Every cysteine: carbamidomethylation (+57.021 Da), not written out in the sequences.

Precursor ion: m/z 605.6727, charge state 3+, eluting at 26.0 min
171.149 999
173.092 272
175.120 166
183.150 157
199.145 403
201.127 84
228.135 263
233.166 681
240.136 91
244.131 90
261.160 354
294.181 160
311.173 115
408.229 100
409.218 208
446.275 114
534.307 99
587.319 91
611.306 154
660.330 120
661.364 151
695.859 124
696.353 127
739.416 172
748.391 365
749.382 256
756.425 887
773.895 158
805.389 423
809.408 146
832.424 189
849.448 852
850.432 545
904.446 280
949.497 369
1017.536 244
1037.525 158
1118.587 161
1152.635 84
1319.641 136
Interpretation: KLIGETNPLTSNTGTIR (prob. 90%)
Modifications: none; Chemical formula: C77H135N23O27; Precursor error: +3.6 ppm; Share of listed intensity explained: 28%; Cleavages seen: 7 of 16; Measured neutral mass: 1813.996 Da; Residues whose order the peaks leave open: K1-T6, P8-L9, N12-T13, G14-I16
Identified fragments:
171.149 999 unassigned
173.092 272 unassigned
175.120 166 y_1
183.150 157 unassigned
199.145 403 unassigned
201.127 84 unassigned
228.135 263 unassigned
233.166 681 unassigned
240.136 91 unassigned
244.131 90 unassigned
261.160 354 unassigned
294.181 160 unassigned
311.173 115 unassigned
408.229 100 unassigned
409.218 208 unassigned
446.275 114 y_4
534.307 99 b_10^2+
587.319 91 y_11^2+
611.306 154 unassigned
660.330 120 unassigned
661.364 151 y_6
695.859 124 unassigned
696.353 127 unassigned
739.416 172 unassigned
748.391 365 y_7
749.382 256 unassigned
756.425 887 b_7
773.895 158 unassigned
805.389 423 unassigned
809.408 146 unassigned
832.424 189 y_8-17
849.448 852 y_8
850.432 545 unassigned
904.446 280 unassigned
949.497 369 unassigned
1017.536 244 unassigned
1037.525 158 unassigned
1118.587 161 unassigned
1152.635 84 unassigned
1319.641 136 unassigned

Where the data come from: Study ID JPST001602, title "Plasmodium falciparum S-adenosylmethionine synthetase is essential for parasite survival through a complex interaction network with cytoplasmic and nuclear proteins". Digested with trypsin. Ions fragmented via HCD.